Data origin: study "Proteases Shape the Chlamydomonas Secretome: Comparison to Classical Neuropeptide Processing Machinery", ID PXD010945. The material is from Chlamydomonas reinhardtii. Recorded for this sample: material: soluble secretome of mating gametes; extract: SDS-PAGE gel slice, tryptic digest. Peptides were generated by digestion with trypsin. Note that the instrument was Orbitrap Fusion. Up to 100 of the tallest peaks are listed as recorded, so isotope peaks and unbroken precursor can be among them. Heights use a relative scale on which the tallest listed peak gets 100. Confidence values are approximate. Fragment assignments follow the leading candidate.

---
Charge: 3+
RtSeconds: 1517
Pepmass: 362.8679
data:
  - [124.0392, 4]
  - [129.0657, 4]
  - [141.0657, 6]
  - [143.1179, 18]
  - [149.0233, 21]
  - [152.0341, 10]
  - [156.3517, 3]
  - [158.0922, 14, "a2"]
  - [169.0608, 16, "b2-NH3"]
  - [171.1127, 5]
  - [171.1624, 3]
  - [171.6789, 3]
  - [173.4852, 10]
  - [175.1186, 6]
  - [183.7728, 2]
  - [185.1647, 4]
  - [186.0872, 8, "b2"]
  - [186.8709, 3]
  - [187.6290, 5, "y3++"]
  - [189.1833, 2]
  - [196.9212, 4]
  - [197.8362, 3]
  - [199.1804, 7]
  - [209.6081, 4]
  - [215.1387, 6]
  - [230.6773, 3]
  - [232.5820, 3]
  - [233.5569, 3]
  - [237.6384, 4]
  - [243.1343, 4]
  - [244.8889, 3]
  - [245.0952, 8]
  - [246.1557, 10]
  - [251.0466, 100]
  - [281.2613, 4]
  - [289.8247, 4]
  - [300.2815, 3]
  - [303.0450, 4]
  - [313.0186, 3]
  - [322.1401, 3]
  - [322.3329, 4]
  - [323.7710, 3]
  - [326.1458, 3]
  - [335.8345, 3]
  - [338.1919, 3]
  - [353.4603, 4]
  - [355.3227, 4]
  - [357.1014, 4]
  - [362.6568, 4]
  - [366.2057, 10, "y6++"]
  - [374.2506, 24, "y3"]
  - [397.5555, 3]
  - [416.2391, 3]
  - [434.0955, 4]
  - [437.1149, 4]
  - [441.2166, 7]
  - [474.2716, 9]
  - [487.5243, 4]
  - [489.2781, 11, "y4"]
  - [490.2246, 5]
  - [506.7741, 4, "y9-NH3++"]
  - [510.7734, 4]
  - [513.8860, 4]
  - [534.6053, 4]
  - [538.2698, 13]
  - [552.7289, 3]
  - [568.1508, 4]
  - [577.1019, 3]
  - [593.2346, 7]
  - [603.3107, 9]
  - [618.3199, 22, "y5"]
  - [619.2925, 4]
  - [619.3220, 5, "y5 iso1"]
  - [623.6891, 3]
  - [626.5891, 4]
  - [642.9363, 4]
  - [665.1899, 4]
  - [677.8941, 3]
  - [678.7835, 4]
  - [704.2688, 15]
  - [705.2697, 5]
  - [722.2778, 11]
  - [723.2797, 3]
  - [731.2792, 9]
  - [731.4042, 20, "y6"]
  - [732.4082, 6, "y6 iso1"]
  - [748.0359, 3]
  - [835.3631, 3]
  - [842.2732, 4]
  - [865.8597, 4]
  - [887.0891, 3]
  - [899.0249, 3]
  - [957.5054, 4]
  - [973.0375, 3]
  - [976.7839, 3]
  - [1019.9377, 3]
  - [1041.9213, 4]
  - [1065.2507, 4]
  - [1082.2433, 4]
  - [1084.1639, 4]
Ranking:
1. GQAVLEDARK | almost certain
Formula: C45H79N15O16
Bond coverage: 5 of 9
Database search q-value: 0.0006
Source protein: Ubiquitin-like domain-containing protein (CHLRE_12g554750v5, A0A2K3D5V9)
Measured neutral mass: 1085.582 Da
Order not shown by the fragments: G1-Q2, A3-V4, A8-K10